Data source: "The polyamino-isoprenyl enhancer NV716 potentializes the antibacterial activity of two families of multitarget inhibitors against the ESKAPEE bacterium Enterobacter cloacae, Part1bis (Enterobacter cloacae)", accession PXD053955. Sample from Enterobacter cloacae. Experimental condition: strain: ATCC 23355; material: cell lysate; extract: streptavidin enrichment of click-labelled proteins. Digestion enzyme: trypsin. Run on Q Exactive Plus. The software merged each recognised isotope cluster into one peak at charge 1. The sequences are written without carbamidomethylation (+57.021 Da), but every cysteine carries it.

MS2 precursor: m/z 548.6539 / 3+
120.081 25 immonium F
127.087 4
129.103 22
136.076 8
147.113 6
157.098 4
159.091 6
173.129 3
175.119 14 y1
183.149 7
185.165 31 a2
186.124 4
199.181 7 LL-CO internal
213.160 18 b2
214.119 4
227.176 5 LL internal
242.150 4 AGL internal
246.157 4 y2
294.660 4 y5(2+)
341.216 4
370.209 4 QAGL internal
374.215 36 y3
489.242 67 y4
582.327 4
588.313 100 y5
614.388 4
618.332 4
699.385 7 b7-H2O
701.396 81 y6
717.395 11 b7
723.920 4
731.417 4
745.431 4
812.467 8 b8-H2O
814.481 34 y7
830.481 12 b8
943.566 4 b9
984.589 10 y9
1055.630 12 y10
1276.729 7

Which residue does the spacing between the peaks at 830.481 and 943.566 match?
The gap equals 113.085 and corresponds to leucine or isoleucine (L/I), which has a residue mass of 113.084.

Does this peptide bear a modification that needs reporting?
None to report.

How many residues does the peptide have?
15 amino acid residues.

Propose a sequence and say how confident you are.
VLFTQAGLLLVDQAR
ID confidence: very high, 99%